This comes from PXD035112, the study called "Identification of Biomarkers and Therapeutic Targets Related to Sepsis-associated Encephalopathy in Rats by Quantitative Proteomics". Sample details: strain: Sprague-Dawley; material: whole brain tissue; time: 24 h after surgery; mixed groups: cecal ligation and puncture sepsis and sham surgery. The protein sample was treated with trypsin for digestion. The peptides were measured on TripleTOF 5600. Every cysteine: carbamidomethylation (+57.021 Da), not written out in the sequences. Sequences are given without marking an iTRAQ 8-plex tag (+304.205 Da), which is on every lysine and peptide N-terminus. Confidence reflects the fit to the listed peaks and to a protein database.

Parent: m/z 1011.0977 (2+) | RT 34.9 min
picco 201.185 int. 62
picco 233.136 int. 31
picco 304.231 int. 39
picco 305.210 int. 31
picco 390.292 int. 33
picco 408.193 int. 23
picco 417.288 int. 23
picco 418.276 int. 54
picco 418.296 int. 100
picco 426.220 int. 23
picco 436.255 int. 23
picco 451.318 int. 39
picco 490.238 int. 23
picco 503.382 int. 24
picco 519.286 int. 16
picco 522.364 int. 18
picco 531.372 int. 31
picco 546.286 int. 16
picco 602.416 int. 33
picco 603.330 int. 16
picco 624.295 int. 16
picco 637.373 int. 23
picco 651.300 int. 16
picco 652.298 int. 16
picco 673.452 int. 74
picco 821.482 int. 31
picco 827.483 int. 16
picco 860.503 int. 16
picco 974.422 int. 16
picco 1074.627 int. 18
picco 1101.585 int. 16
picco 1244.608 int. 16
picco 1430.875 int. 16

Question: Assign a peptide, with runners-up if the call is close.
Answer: LLAAGCGPGVLADAK
Chance of being right: 0.99
Next best: none in contention

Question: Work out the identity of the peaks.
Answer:
- 305.210: whole tag
- 418.296: b1
- 451.318: y1
- 503.382: a2
- 522.364: y2
- 531.372: b2
- 602.416: b3
- 637.373: y3
- 673.452: b4
- 1074.627: y8
- 1101.585: b9

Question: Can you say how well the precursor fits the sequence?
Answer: Computed m/z 1011.0873, giving +10.3 ppm error.

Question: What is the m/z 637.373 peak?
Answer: The peak at m/z 637.373 is the ion y3, which here means the last 3 residues (DAK), charge 1+.

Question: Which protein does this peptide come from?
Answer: Phagosome assembly factor 1 (Phaf1, O08654), residues 217 to 231.

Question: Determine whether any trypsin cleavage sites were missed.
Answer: There are none.